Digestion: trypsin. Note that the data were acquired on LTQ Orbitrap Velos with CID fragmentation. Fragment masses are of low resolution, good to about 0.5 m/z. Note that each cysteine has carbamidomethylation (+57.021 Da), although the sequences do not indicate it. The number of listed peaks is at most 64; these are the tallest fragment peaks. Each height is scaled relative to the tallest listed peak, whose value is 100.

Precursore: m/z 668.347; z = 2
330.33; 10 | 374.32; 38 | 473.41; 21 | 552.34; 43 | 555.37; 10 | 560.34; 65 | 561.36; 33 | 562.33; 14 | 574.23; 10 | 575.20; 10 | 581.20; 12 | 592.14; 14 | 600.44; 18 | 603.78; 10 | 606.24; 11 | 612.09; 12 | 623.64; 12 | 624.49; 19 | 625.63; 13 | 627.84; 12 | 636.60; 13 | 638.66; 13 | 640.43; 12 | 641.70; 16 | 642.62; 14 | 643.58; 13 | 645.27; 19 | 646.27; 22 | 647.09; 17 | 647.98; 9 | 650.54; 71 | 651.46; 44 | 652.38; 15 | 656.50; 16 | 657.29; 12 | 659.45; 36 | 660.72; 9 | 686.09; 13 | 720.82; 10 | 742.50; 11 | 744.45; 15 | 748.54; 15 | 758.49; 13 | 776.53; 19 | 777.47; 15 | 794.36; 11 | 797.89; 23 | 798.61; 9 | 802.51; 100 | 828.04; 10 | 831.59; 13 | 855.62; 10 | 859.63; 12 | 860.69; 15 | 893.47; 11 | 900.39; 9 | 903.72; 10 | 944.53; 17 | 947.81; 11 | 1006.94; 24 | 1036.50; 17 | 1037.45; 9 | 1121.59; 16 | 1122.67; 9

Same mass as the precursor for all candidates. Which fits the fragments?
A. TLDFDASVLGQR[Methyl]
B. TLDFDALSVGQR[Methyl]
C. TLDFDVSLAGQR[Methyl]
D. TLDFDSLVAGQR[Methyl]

B
Match counts for b and y ions: 8 for A, 11 for B, 9 for C and 9 for D.

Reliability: 99%
Peaks accounted for:
b3: 330.33
y3: 374.32
y4: 473.41
y5: 560.34
b5-H2O: 574.23
y6-NH3: 656.50
p-H2O++: 659.45
y7: 744.45
b7-H2O: 758.49
b7: 776.53
y8: 859.63
b9-H2O: 944.53
y10: 1121.59
y10 isotope: 1122.67